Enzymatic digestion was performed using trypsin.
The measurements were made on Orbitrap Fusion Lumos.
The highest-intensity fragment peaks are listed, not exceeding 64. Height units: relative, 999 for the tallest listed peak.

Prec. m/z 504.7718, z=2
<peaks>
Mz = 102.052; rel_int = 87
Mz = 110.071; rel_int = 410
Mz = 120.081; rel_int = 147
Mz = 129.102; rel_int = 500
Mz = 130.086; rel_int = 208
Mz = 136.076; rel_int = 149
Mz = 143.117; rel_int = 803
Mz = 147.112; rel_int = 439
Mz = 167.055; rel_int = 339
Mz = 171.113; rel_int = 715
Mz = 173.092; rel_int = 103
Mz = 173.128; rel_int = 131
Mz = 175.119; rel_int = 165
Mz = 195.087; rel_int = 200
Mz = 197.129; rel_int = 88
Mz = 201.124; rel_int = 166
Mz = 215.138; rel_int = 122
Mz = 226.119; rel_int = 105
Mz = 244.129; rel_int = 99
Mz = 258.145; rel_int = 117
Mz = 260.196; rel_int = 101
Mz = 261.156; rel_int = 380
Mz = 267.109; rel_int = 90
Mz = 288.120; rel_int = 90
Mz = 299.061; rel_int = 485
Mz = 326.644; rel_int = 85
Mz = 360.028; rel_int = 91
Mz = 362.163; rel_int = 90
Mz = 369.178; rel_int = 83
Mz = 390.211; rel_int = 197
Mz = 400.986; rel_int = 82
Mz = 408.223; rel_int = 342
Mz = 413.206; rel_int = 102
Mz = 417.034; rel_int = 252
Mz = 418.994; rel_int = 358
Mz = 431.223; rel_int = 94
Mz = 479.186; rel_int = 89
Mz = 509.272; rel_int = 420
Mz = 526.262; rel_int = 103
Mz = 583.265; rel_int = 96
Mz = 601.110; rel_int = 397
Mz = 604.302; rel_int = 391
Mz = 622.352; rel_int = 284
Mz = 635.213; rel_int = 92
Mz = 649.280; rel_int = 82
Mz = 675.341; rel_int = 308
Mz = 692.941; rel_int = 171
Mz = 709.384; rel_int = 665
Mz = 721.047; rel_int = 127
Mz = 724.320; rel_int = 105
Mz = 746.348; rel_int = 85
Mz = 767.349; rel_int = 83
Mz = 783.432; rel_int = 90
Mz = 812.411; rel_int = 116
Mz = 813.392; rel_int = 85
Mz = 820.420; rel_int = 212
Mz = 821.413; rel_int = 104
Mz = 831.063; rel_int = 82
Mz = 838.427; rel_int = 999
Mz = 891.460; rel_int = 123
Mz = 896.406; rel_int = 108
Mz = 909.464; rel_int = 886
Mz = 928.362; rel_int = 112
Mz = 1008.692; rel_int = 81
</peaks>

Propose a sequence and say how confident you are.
{"VAESLTFNK": 0.99}

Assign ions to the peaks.
120.081 = imm F, 129.102 = y1-H2O, 130.086 = y1-NH3, 143.117 = a2, 147.112 = y1, 171.113 = b2, 173.128 = int SL-CO, 197.129 = int LT-H2O, 201.124 = int SL, 215.138 = int LT, 244.129 = y2-NH3, 261.156 = y2, 288.120 = int AES, 369.178 = b4-H2O, 390.211 = y3-H2O, 408.223 = y3, 509.272 = y4, 622.352 = y5, 709.384 = y6, 820.420 = y7-H2O, 838.427 = y7, 891.460 = y8-H2O, 909.464 = y8

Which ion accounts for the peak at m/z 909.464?
The ion observed at m/z 909.464 is y8. It represents the last 8 residues (AESLTFNK), charge 1+.